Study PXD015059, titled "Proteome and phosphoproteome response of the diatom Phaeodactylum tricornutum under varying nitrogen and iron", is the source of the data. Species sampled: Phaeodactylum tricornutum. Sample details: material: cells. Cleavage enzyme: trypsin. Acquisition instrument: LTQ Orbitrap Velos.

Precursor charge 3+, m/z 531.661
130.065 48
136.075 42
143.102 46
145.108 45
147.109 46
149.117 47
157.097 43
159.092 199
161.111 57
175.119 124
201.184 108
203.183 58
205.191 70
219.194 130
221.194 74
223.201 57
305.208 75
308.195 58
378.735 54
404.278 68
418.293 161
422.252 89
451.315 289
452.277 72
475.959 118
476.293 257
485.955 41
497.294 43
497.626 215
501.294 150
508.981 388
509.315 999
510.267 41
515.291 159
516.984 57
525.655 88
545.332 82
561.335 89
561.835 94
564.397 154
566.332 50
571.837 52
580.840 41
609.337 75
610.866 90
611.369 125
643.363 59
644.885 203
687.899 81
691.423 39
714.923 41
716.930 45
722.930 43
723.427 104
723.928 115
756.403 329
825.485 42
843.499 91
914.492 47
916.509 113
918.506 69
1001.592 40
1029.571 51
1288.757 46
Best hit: (+304.21)-RTPPSWLK(+304.21)
Est. probability: 95%
PTMs: an iTRAQ 8-plex tag on the N-terminus and an iTRAQ 8-plex tag on K8
Matched intensity: 19%
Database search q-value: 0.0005
Source protein: Small ribosomal subunit protein uS15 N-terminal domain-containing protein (PTTT1_LOCUS1307, A0A8J9SX59)
Order not shown by the fragments: R1-P4
Peaks accounted for:
130.065 48 ?
136.075 42 ?
143.102 46 ?
145.108 45 ?
147.109 46 ?
149.117 47 ?
157.097 43 ?
159.092 199 immonium W
161.111 57 ?
175.119 124 ?
201.184 108 ?
203.183 58 ?
205.191 70 ?
219.194 130 ?
221.194 74 ?
223.201 57 ?
305.208 75 ?
308.195 58 ?
378.735 54 b4^2+
404.278 68 ?
418.293 161 ?
422.252 89 b5^2+
451.315 289 y1
452.277 72 ?
475.959 118 ?
476.293 257 ?
485.955 41 ?
497.294 43 ?
497.626 215 ?
501.294 150 ?
508.981 388 ?
509.315 999 ?
510.267 41 ?
515.291 159 b6^2+
516.984 57 ?
525.655 88 parent-H2O^3+
545.332 82 b2-NH3
561.335 89 ?
561.835 94 ?
564.397 154 y2
566.332 50 ?
571.837 52 b7^2+
580.840 41 ?
609.337 75 ?
610.866 90 ?
611.369 125 ?
643.363 59 ?
644.885 203 ?
687.899 81 ?
691.423 39 ?
714.923 41 ?
716.930 45 ?
722.930 43 ?
723.427 104 ?
723.928 115 ?
756.403 329 ?
825.485 42 b5-H2O
843.499 91 b5
914.492 47 ?
916.509 113 ?
918.506 69 ?
1001.592 40 ?
1029.571 51 b6
1288.757 46 ?